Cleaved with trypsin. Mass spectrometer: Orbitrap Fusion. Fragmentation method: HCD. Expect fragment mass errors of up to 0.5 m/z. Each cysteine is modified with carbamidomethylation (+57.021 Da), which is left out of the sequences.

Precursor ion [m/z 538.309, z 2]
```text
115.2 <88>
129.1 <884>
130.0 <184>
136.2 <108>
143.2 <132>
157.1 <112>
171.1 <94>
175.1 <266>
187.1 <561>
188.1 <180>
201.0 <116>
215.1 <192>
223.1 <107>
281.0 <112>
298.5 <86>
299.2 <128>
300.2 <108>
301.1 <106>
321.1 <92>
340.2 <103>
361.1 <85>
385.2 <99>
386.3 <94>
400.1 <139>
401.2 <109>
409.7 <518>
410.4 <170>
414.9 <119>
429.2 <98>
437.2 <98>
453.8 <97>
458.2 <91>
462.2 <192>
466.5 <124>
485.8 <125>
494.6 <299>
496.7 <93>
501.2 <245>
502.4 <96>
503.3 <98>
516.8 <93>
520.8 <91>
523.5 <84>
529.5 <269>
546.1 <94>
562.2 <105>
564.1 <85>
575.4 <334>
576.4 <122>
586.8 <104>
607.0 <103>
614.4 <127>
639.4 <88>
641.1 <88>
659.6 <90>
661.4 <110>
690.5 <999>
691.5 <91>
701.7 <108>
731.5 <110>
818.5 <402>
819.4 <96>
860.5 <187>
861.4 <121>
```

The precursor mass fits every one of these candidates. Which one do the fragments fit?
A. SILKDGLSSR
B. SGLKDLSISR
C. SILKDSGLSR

B. In terms of matched b and y ions, the counts are 5 for A, 12 for B and 4 for C.

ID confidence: 0.99
Fragment matches:
m/z 690.5: y6
m/z 409.7: y7(2+)
m/z 818.5: y7
m/z 575.4: y5
m/z 529.5: precursor-H2O(2+)
m/z 175.1: y1
m/z 501.2: b5
m/z 462.2: y4
m/z 614.4: b6
m/z 466.5: y8(2+)
m/z 576.4: y5+i
m/z 157.1: y1-H2O
m/z 819.4: y7+i
m/z 691.5: y6+i